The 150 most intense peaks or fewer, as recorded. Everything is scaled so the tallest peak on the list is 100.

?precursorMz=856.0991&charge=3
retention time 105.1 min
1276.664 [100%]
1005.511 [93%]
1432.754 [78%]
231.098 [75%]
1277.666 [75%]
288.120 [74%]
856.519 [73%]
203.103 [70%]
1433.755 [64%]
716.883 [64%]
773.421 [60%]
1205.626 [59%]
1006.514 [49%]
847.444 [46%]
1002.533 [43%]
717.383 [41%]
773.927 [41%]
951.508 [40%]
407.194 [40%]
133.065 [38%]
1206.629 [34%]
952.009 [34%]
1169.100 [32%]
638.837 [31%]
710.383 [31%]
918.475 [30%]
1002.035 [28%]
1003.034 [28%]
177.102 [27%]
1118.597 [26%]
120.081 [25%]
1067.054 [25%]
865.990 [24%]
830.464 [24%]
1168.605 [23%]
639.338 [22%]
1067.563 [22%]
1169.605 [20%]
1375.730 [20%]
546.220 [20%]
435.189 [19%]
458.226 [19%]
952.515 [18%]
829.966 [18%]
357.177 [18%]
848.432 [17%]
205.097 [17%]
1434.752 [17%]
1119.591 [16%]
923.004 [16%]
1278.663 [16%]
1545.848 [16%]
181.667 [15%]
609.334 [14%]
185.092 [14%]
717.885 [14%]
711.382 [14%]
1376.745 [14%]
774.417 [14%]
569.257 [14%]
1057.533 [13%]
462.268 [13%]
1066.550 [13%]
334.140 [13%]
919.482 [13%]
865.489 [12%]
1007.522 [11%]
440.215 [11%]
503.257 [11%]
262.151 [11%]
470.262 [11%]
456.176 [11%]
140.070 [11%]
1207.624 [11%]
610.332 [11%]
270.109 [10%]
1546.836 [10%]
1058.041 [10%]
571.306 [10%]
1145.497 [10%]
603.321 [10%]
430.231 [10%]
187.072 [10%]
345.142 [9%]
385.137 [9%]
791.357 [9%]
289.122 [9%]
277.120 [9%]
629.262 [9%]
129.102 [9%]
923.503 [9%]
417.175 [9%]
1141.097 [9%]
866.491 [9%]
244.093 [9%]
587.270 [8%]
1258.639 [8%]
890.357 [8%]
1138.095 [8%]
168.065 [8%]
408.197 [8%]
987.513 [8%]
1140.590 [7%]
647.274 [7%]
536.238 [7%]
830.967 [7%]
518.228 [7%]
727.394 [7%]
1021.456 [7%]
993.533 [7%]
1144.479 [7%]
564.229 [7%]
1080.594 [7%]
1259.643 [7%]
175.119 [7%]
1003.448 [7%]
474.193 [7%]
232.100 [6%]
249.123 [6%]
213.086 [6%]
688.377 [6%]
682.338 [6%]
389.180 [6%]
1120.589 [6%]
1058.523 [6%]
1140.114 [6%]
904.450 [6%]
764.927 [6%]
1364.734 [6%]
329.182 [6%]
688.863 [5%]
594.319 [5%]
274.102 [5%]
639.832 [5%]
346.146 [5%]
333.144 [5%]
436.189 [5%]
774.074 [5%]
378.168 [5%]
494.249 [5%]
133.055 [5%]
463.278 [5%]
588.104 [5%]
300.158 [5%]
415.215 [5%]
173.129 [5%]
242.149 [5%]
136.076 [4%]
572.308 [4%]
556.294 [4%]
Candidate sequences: {"TEGFETGDALIGVASISAHTFTVSR": 0.99}
Modified residues: none
Theoretical neutral mass: 2565.2711 Da
Error: +1.7 ppm
Bond coverage: 22 of 24
Protein: L,D-transpeptidase 1 (ldtA, O53638)
Location: 116-140
Taxon: Mycobacterium tuberculosis
Termini: one end was not made by the enzyme
Residues the ladder does not order: T1-E2, T22-V23
Fragment matches: 120.081: F immonium, 175.119: y1, 177.102: int(GF-CO), 187.072: int(EG), 203.103: a2, 205.097: int(GF), 213.086: b2-H2O, 231.098: b2, 232.100: b2+i, 244.093: int(GDA), 249.123: int(TF), 262.151: y2, 270.109: b3-H2O, 274.102: int(TGD), 277.120: int(FE), 288.120: b3, 289.122: b3+i, 300.158: int(DAL), 334.140: int(EGF), 345.142: int(TGDA), 357.177: int(GDAL), 378.168: int(FET), 407.194: a4, 408.197: a4+i, 415.215: y7-H2O^2, 417.175: b4-H2O, 435.189: b4, 436.189: b4+i, 462.268: y4, 494.249: y9-H2O^2, 503.257: y9^2, 536.238: a5, 546.220: b5-H2O, 564.229: b5, 594.319: y11-H2O^2, 603.321: y11^2, 609.334: y5, 610.332: y5+i, 638.837: y12^2, 639.338: y12^2+i, 647.274: b6-H2O, 688.377: y13^2, 710.383: y6, 711.382: y6+i, 716.883: y14^2, 717.383: y14^2+i, 717.885: y14^2+2i, 773.421: y15^2, 773.927: y15^2+i, 829.966: y16^2, 830.464: y16^2+i, 830.967: y16^2+2i, 847.444: y7, 865.489: y17^2, 865.990: y17^2+i, 866.491: y17^2+2i, 890.357: b9-H2O, 918.475: y8, 919.482: y8+i, 923.004: y18^2, 923.503: y18^2+i, 951.508: y19^2, 952.009: y19^2+i, 952.515: y19^2+2i, 987.513: y9-H2O, 993.533: y20-NH3^2, 1002.035: y20^2, 1002.533: y20^2+i, 1003.034: y20^2+2i, 1003.448: b10-H2O, 1005.511: y9, 1006.514: y9+i, 1007.522: y9+2i, 1021.456: b10, 1057.533: y21-H2O^2, 1058.041: y21-H2O^2+i, 1066.550: y21^2, 1067.054: y21^2+i, 1067.563: y21^2+2i, 1118.597: y10, 1119.591: y10+i, 1120.589: y10+2i, 1168.605: y23^2, 1169.100: y23^2+i, 1169.605: y23^2+2i, 1205.626: y11, 1206.629: y11+i, 1207.624: y11+2i, 1258.639: y12-H2O, 1259.643: y12-H2O+i, 1276.664: y12, 1277.666: y12+i, 1278.663: y12+2i, 1375.730: y13, 1376.745: y13+i, 1432.754: y14, 1433.755: y14+i, 1434.752: y14+2i, 1545.848: y15

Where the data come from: The sample originates from Mycobacterium tuberculosis H37Rv. Proteolysis: trypsin. Run on Orbitrap Eclipse.